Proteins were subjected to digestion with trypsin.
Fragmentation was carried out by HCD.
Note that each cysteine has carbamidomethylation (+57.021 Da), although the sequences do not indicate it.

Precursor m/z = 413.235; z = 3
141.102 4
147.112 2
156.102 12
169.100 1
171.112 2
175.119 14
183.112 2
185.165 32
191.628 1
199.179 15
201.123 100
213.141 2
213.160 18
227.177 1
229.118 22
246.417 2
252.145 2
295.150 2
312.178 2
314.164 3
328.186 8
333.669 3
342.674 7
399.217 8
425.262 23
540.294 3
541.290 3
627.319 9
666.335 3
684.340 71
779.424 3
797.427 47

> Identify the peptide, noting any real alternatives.
DIVLLGSDLHR
Confidence: very strong

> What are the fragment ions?
int LG = 171.112, y1 = 175.119, int IV-CO = 185.165, int LL-CO = 199.179, a2 = 201.123, int IV = 213.160, int LL = 227.177, b2 = 229.118, y2-NH3 = 295.150, y2 = 312.178, y5 2+ = 314.164, b3 = 328.186, y6-H2O 2+ = 333.669, y6 2+ = 342.674, y7 2+ = 399.217, y3 = 425.262, y4 = 540.294, y5 = 627.319, y6-H2O = 666.335, y6 = 684.340, y7 = 797.427